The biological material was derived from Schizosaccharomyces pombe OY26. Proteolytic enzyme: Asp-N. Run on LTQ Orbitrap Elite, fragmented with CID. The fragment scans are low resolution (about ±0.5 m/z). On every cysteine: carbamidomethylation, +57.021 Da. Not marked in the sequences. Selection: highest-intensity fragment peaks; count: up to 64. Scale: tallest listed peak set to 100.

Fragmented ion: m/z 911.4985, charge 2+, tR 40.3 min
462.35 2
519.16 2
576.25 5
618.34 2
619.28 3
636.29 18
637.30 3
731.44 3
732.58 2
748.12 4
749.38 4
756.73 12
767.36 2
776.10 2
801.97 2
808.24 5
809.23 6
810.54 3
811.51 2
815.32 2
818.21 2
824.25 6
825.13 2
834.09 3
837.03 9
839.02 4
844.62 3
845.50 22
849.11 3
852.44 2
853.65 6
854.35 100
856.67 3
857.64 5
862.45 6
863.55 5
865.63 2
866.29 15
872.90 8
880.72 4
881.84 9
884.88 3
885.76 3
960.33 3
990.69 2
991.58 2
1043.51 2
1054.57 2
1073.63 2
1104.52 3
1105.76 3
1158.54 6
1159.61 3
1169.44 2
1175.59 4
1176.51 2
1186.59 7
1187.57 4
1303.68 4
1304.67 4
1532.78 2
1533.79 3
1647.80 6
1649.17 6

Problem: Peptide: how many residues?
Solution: Number of residues: 16.

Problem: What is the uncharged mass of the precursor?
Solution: Taking the proton mass 1.00728 off the m/z and then multiplying by 2 gives 1820.982 Da.

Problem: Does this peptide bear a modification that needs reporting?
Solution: Modifications to report: none.

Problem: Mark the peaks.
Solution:
636.29: y6
749.38: y7
862.45: y8
1104.52: y10
1175.59: y11
1303.68: y12
810.54: y14 2+
854.35: y15 2+
519.16: b4
960.33: b8
1186.59: b10
1647.80: b15
618.34: y6-H2O
731.44: y7-H2O
815.32: b7-NH3
637.30: y6 iso1
1176.51: y11 iso1
1187.57: b10 iso1

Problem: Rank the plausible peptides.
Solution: DSCRKANKLIPGIGHR
Match probability: 99%
Other candidates: none in contention

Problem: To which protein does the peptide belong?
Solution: Probable ATP-citrate synthase subunit 1 (SPBC1703.07, Q9P7W3), residues 481 to 496.